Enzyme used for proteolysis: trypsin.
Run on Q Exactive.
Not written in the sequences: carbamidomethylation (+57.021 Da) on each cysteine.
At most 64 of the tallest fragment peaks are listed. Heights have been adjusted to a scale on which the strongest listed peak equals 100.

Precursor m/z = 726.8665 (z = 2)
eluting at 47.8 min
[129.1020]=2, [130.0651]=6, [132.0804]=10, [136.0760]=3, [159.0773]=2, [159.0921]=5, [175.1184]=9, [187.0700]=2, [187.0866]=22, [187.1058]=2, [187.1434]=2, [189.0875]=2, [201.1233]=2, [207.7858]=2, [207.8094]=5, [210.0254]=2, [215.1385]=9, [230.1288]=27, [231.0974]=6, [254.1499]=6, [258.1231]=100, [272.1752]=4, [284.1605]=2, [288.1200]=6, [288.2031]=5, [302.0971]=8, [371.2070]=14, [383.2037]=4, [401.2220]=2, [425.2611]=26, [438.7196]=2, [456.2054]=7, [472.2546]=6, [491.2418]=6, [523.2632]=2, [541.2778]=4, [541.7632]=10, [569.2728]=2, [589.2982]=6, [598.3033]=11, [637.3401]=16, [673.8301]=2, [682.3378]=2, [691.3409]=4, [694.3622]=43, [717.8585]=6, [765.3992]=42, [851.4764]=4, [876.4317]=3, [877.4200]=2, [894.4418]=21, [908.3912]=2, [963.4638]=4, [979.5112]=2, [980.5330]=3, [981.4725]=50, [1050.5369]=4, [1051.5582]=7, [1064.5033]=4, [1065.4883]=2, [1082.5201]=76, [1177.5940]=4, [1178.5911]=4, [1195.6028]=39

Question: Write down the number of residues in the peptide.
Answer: Number of residues: 13.

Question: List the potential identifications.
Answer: AWLTSEAGPDHLR
Probability: 0.99
Also possible: none

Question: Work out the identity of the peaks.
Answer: y1 = 175.1184 | y2 = 288.2031 | y3 = 425.2611 | y5 = 637.3401 | y6 = 694.3622 | y7 = 765.3992 | y7++ = 383.2037 | y8 = 894.4418 | y9 = 981.4725 | y9++ = 491.2418 | y10 = 1082.5201 | y10++ = 541.7632 | y11 = 1195.6028 | y11++ = 598.3033 | y12++ = 691.3409 | b2 = 258.1231 | b3 = 371.2070 | b4 = 472.2546 | y4-NH3 = 523.2632 | y8-H2O = 876.4317 | y8-NH3 = 877.4200 | y8-H2O++ = 438.7196 | y9-H2O = 963.4638 | y10-H2O = 1064.5033 | y10-NH3 = 1065.4883 | y11-H2O = 1177.5940 | y11-H2O++ = 589.2982 | y12-H2O++ = 682.3378 | b5-H2O = 541.2778 | a2 = 230.1288 | parent-H2O++ = 717.8585 | LT-CO internal = 187.1434 | TS internal = 189.0875 | LT internal = 215.1385 | SEA internal = 288.1200 | immonium W = 159.0921 | y11-H2O isotope = 1178.5911

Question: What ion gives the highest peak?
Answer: m/z 258.1231 is labelled b2, which refers to the first 2 residues (AW), charge 1+.

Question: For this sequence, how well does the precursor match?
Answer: The theoretical value, m/z 726.8651, yields a relative error of +1.9 ppm.

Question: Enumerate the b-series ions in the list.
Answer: b2, b3 and b4.

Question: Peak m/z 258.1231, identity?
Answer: Ion: b2. m/z: 258.1231. Corresponds to the first 2 residues (AW), charge 1+.